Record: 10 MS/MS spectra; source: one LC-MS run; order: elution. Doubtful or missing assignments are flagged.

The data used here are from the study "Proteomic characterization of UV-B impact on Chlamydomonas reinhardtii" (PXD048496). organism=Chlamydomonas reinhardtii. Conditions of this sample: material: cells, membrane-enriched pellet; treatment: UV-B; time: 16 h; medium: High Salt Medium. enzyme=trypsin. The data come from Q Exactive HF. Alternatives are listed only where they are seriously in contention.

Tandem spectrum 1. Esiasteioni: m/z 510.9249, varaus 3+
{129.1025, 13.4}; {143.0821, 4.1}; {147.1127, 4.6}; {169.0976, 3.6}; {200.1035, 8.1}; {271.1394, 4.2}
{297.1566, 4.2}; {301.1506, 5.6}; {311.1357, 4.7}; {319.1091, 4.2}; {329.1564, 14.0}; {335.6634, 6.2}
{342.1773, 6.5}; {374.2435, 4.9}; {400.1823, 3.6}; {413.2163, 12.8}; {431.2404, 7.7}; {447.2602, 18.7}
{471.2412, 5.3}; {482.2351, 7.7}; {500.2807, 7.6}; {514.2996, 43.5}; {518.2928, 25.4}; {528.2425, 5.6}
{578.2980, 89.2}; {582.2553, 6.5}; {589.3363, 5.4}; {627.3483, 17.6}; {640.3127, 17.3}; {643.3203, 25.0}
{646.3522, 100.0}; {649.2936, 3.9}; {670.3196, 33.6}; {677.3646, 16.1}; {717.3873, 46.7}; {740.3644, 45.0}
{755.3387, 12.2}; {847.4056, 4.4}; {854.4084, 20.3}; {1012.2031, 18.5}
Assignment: VDKAGPGDNVGM(ox)NIK (prob. 0.90)
Molecular formula: C63H107N19O23S
Cleavages seen: 6 of 14
Residues the ladder does not order: V1-P6, G7-D8, G11-M12, N13-I14
Explained peaks: y1 147.1127, y3 374.2435, y5 578.2980, y6 677.3646, y9^2+ 482.2351, b8 740.3644, b9 854.4084, y1-H2O 129.1025, y5-CH4SO 514.2996, NVG internal 271.1394, GM(ox)N internal 319.1091

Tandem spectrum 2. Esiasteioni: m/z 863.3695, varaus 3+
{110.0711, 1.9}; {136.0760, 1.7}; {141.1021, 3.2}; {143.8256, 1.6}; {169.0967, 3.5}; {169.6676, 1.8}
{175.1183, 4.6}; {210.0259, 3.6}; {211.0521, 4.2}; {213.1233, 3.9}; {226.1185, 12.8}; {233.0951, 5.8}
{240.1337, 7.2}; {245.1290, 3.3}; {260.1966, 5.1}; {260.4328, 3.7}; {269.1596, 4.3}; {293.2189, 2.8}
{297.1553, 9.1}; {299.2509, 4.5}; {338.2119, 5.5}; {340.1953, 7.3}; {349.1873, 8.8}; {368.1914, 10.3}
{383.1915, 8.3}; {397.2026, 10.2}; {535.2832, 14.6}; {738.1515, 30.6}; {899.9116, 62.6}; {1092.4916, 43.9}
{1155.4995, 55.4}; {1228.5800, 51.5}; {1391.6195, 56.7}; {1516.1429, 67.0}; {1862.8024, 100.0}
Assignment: AGPAAADGDPFYYHTTDM(ox)STEQAR (prob. 0.90)
Molecular formula: C110H158N30O41S
Cleavages seen: 6 of 23
Species: Chlamydomonas reinhardtii
Residues the ladder does not order: A1-P3, A6-D9, P10-H14, T15-A23
Explained peaks: y1 175.1183, y10 1155.4995, y15 1862.8024, b3 226.1185, b4 297.1553, b5 368.1914, y12-CH4SO 1391.6195, a4 269.1596, a5 340.1953, PAA internal 240.1337, H immonium 110.0711, Y immonium 136.0760

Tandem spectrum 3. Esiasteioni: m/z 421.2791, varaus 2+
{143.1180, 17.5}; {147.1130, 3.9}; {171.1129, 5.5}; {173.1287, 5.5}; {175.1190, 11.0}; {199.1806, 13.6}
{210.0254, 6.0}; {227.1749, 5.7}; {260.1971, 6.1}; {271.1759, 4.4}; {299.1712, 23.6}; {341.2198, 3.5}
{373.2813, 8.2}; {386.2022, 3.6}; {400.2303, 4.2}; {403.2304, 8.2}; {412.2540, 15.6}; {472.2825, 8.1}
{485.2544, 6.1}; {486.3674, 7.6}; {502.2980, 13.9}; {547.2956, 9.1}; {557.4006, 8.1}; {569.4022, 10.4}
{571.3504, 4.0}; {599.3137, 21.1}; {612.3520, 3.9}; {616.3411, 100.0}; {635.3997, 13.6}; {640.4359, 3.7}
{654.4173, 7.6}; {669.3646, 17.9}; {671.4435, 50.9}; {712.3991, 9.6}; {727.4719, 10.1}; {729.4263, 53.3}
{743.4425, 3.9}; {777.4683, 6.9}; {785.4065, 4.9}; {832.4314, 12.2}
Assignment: AVNALLLK (prob. 0.95)
Molecular formula: C39H72N10O10
Cleavages seen: 6 of 7
Residues the ladder does not order: A1-V2
Explained peaks: y1 147.1130, y2 260.1971, y3 373.2813, y4 486.3674, y5 557.4006, y6 671.4435, b2 171.1129, y6-NH3 654.4173, a2 143.1180, NAL internal 299.1712, NALL internal 412.2540
Likely interfering peptide: ILNVLDR [z=2] - y1 175.1190, b2 227.1749, b3 341.2198, y3 403.2304, y4 502.2980, y5 616.3411, y6 729.4263

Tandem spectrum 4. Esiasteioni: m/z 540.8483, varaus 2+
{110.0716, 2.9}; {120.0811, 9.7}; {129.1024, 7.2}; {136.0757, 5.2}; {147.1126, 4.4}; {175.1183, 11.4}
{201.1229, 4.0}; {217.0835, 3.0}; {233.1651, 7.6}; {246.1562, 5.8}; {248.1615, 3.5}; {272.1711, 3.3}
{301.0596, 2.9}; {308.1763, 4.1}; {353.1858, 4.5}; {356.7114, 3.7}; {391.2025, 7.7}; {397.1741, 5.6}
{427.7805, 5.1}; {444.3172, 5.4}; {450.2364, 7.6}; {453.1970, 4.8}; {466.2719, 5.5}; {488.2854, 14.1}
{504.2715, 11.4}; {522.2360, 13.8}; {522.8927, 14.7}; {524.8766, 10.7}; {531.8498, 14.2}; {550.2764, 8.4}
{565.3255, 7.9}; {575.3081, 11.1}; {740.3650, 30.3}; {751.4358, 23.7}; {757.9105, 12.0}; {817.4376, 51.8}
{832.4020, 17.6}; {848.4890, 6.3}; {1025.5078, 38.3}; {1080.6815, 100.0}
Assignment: unknown

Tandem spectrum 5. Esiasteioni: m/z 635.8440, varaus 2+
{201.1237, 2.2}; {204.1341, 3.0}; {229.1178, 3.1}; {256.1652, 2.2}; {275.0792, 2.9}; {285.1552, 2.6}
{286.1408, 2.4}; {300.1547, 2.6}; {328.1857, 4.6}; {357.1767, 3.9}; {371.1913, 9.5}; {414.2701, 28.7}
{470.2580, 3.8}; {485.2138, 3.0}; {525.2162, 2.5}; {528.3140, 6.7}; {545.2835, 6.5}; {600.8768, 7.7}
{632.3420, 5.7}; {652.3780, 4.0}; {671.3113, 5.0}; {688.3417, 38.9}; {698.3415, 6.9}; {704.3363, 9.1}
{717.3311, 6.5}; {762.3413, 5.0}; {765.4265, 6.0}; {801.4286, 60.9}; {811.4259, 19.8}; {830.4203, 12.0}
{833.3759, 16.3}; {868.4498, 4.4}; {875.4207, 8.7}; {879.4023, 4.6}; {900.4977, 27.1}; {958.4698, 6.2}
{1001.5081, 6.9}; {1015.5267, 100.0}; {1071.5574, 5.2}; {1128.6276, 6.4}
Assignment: AAIDVIC(cam)NPLGK (prob. 0.99)
Molecular formula: C55H95N15O17S
Cleavages seen: 7 of 11
Species: Chlamydomonas reinhardtii
Residues the ladder does not order: A1-I3, P9-L10, G11-K12
Explained peaks: y2 204.1341, y4 414.2701, y5 528.3140, y6 688.3417, y7 801.4286, y8 900.4977, y9 1015.5267, b3 256.1652, b4 371.1913, b5 470.2580, y6-NH3 671.3113, ID-CO internal 201.1237, ID internal 229.1178, C(cam)N internal 275.0792, AID internal 300.1547, IDV internal 328.1857, IC(cam)NP internal 485.2138

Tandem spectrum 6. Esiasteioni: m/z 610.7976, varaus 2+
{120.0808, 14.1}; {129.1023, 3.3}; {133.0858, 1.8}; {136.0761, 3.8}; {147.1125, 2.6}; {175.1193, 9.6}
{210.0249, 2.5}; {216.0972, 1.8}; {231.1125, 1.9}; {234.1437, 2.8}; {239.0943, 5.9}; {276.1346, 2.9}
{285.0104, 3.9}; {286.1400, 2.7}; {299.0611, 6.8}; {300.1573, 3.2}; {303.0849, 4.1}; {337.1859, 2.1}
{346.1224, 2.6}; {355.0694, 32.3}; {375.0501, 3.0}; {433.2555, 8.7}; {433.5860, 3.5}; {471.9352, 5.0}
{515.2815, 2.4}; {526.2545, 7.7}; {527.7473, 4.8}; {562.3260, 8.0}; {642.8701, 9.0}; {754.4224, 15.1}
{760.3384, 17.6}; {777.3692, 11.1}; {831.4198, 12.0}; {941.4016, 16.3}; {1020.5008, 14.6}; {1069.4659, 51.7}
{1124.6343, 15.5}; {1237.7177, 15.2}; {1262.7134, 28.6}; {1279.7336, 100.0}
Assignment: EAFLSFYESK (prob. 0.80) or anything else (prob. 0.20)
Explained peaks: y1 147.1125, y2 234.1437, y4 526.2545, y8 1020.5008, y1-H2O 129.1023, F immonium 120.0808, Y immonium 136.0761

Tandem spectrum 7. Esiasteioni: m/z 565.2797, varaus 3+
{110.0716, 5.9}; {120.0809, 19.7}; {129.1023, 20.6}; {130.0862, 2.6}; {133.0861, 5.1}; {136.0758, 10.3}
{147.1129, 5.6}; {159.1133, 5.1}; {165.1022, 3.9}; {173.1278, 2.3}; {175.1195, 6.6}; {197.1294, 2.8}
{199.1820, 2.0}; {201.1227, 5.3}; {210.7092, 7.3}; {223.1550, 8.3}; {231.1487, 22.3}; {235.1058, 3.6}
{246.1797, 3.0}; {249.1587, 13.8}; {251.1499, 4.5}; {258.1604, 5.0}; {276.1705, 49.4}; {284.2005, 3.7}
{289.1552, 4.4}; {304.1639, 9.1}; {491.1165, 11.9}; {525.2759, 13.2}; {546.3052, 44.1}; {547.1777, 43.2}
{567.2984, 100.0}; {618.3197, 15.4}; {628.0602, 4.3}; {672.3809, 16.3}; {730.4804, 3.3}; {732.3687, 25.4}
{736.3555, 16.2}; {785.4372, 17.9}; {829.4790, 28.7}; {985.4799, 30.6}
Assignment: none found

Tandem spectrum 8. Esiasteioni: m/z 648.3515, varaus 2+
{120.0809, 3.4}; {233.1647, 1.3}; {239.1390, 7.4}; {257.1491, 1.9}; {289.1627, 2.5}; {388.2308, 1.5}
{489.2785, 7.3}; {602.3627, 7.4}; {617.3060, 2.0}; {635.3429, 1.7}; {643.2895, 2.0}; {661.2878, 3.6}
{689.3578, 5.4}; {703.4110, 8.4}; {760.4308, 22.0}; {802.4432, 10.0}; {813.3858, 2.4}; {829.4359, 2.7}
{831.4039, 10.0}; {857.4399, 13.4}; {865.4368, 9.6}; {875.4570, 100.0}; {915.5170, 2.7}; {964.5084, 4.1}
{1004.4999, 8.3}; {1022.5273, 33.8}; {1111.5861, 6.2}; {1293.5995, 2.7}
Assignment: AIFVTEAEFLR (prob. 0.80) or anything else (prob. 0.20)
Explained peaks: y5 635.3429, y7 865.4368, y8 964.5084, y9 1111.5861, F immonium 120.0809

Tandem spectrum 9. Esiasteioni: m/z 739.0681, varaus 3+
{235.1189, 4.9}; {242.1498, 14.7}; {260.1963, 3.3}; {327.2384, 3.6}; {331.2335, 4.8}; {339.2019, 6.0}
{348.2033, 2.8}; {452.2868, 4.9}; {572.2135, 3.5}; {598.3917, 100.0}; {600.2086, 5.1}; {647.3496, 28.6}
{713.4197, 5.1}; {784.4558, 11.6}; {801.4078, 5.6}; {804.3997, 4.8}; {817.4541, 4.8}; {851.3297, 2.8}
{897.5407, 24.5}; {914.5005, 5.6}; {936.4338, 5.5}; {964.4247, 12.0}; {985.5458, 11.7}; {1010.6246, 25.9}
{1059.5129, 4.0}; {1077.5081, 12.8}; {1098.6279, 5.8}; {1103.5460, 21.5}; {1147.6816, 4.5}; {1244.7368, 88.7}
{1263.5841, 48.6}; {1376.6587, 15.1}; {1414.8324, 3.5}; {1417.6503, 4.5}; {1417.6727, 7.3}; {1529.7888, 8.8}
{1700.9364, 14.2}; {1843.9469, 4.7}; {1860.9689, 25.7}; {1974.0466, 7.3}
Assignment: AGLLC(cam)GNDGLPHLIADPGLALK (prob. 0.99)
Molecular formula: C98H163N27O29S
Cleavages seen: 13 of 21
Species: Chlamydomonas reinhardtii
Residues the ladder does not order: A1-L3, G6-D8, G9-L10, P17-L19, L21-K22
Explained peaks: y2 260.1963, y3 331.2335, y6 598.3917, y7 713.4197, y8 784.4558, y9 897.5407, y10 1010.6246, y11 1147.6816, y12 1244.7368, y14 1414.8324, y17 1700.9364, y18 1860.9689, y19 1974.0466, b3 242.1498, y18-NH3 1843.9469, PH internal 235.1189, PGLA internal 339.2019, LPH internal 348.2033, PGLAL internal 452.2868, PHLIAD internal 647.3496

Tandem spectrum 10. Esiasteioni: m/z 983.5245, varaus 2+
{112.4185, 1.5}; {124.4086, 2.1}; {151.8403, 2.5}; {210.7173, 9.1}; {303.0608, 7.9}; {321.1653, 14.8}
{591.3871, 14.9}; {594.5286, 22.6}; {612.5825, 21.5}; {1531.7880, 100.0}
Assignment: unidentified